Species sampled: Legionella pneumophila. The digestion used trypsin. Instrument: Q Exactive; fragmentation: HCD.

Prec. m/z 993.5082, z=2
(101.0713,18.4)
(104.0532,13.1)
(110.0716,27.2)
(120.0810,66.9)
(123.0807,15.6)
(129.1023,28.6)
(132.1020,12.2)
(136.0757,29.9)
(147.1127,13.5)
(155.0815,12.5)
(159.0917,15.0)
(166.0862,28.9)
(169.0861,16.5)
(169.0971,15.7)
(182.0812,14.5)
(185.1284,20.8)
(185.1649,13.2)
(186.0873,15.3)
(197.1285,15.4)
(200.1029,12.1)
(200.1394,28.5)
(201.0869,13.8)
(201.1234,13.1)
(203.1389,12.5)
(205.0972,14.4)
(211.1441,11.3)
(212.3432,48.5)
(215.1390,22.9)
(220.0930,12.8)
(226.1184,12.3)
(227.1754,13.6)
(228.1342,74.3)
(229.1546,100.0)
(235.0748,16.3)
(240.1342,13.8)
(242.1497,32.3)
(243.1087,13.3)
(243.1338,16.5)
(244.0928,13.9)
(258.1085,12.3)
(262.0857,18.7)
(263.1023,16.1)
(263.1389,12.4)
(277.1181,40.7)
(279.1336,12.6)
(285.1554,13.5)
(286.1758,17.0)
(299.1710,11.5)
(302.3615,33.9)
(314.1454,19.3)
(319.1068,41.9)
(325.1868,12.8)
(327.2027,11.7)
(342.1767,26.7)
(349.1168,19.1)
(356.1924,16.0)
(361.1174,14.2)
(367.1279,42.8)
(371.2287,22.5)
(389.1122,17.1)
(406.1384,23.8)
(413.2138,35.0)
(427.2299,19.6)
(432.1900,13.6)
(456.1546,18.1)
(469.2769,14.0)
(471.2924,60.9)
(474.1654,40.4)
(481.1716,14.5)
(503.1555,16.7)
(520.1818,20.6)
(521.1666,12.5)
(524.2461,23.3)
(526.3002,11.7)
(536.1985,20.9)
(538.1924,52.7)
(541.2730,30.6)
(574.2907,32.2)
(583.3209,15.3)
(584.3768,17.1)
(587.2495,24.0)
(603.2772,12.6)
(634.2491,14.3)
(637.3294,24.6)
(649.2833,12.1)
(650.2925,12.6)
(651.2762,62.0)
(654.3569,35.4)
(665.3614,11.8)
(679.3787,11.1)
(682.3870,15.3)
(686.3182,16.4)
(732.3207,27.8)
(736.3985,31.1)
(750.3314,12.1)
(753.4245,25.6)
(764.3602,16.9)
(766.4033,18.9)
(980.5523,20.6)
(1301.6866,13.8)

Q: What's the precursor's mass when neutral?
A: 1985.002 Da; that is (m/z − 1.00728) times 2.

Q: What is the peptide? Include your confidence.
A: NLNAQIVNLNQIIGNM[Oxidation]SN
Est. probability: 99%

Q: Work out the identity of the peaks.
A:
101.07 imm Q
104.05 imm M
200.14 a2
220.09 y2
228.13 b2
285.16 IGN internal
299.17 LNA internal
314.15 NAQ internal
319.11 GNM[Oxidation] internal
327.20 IVN internal
342.18 b3
349.12 y3-H2O
356.19 LNQ internal
367.13 y3
406.14 GNM[Oxidation]S internal
413.21 b4
427.23 LNAQ internal
432.19 IGNM[Oxidation] internal
469.28 LNQI internal
481.17 y4
520.18 y5-H2O
521.17 y5-NH3
524.25 b5-NH3
538.19 y5
541.27 b5
634.25 y6-NH3
637.33 b6-NH3
651.28 y6
654.36 b6
736.40 b7-NH3
753.42 b7
764.36 y7
980.55 b9

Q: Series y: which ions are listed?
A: y2, y3, y4, y5, y6 and y7.

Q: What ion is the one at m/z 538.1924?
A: m/z 538.1924 corresponds to y5, i.e. the last 5 residues (GNMSN), charge 1+.